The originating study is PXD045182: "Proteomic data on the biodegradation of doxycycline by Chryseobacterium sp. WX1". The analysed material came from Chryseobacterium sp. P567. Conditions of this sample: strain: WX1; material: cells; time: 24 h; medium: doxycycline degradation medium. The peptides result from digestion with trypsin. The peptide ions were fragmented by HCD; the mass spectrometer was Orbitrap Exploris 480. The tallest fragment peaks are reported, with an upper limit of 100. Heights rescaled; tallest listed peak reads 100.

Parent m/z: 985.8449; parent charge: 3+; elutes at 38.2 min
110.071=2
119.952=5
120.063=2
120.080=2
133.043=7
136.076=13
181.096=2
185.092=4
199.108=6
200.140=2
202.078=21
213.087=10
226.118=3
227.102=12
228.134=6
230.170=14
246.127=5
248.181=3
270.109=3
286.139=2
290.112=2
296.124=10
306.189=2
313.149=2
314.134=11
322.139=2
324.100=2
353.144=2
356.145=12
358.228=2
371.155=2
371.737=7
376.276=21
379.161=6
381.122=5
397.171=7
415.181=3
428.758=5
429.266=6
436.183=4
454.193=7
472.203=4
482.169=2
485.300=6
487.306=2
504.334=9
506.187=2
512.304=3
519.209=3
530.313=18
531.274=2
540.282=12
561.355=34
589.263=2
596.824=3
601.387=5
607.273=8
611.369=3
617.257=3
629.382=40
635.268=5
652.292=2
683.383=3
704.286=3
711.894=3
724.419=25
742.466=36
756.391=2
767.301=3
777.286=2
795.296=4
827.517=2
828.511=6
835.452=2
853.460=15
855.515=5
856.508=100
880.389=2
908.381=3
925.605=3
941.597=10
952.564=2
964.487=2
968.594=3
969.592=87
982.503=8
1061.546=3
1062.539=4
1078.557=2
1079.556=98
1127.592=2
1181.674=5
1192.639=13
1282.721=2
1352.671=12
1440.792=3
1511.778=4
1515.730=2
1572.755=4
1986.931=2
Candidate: [+229.1629]-AGATVLNIPDTTGYC[+57.0215]LPEEYGQK[+229.1629] - 99%
Chemical formula: C125[13C]8H209N29[15N]2O42S
Precursor error: +0.9 ppm
Intensity explained: 82%
Bond coverage: 20 of 22
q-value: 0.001
Protein: 2-isopropylmalate synthase (EU348_10975, A0A411DMU7)
Position in protein: 162-184
Observed mass: 2954.513 Da
Order not shown by the fragments: A1-G2, P9-D10
Annotated peaks:
- 376.276: y1
- 504.334: y2
- 561.355: y3
- 724.419: y4
- 853.460: y5
- 982.503: y6
- 1079.556: y7
- 540.282: y7^2
- 1192.639: y8
- 596.824: y8^2
- 1352.671: y9
- 1515.730: y10
- 1572.755: y11
- 1986.931: y15
- 358.228: b2
- 429.266: b3
- 530.313: b4
- 629.382: b5
- 742.466: b6
- 856.508: b7
- 969.592: b8
- 1181.674: b10
- 1282.721: b11
- 1440.792: b13
- 487.306: y2-NH3
- 835.452: y5-H2O
- 964.487: y6-H2O
- 1061.546: y7-H2O
- 1062.539: y7-NH3
- 531.274: y7-H2O^2
- 512.304: b4-H2O
- 611.369: b5-H2O
- 952.564: b8-NH3
- 601.387: a5
- 828.511: a7
- 941.597: a8
- 185.092: internal-PD-CO
- 199.108: internal-PE-CO
- 200.140: internal-LN-CO
- 213.087: internal-PD
- 227.102: internal-PE
- 228.134: internal-LN
- 296.124: internal-PDT-H2O
- 314.134: internal-PDT
- 322.139: internal-TGY
- 324.100: internal-YC[+57.0215]
- 356.145: internal-PEE
- 381.122: internal-GYC[+57.0215]
- 415.181: internal-PDTT
- 472.203: internal-PDTTG
- 482.169: internal-TGYC[+57.0215]
- 519.209: internal-PEEY
- 635.268: internal-PDTTGY
- 704.286: internal-PEEYGQ
- 133.043: imm C(cam)
- 136.076: imm Y
- 230.170: tag ion